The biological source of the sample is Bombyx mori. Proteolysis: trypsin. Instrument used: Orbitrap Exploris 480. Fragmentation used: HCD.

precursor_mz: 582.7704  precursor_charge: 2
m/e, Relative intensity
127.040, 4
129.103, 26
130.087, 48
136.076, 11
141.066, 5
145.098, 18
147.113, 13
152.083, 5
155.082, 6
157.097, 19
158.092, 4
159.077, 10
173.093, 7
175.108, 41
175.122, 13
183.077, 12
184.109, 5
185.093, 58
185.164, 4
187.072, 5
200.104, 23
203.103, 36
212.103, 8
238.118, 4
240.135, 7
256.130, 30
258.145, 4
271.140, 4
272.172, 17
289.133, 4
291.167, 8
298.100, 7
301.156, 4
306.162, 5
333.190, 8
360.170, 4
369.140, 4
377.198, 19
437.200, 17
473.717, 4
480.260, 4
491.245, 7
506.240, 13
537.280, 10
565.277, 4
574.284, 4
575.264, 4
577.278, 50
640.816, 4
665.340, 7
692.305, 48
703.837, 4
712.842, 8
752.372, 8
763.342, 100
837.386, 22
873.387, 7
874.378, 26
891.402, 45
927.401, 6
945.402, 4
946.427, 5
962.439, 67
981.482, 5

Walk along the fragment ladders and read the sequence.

Precursor: m/z 582.7704; charge: 2+; neutral mass: 1163.526 Da.

y fragments, read from the C-terminus, starting with one water and one proton (19.018):
y1 175.122: +156.104 = R
y2 306.162: +131.040 = M
y3 377.198: +71.036 = A
y4 506.240: +129.042 = E
y5 577.278: +71.038 = A
y6 692.305: +115.027 = D
y7 763.342: +71.037 = A
y8 891.402: +128.060 = Q
y9 962.439: +71.037 = A
How far from the last y ion to MH+? 202.09 = perhaps A + M, or T + T (order unknown)

The steps fix [202.09 Da]AQADAEAMR, where a mass stands for residues that they leave open.

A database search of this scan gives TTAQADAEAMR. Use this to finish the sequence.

The gap of 202.09 is TT, calculated 202.095.
The peptide's calculated mass is 1163.524 Da.

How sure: almost certain, 99%
Peak identities: 145.098 is internal TA-CO; 155.082 is internal TA-H2O; 158.092 is y1-NH3; 159.077 is internal AD-CO; 173.093 is internal TA; 175.108 is a2; 175.122 is y1; 185.093 is b2-H2O; 187.072 is internal AD; 200.104 is internal AQ; 203.103 is b2; 256.130 is b3-H2O; 271.140 is internal AQA; 289.133 is y2-NH3; 306.162 is y2; 360.170 is y3-NH3; 377.198 is y3; 437.200 is y8-H2O 2+; 506.240 is y4; 577.278 is y5; 692.305 is y6; 763.342 is y7; 873.387 is y8-H2O; 874.378 is y8-NH3; 891.402 is y8; 962.439 is y9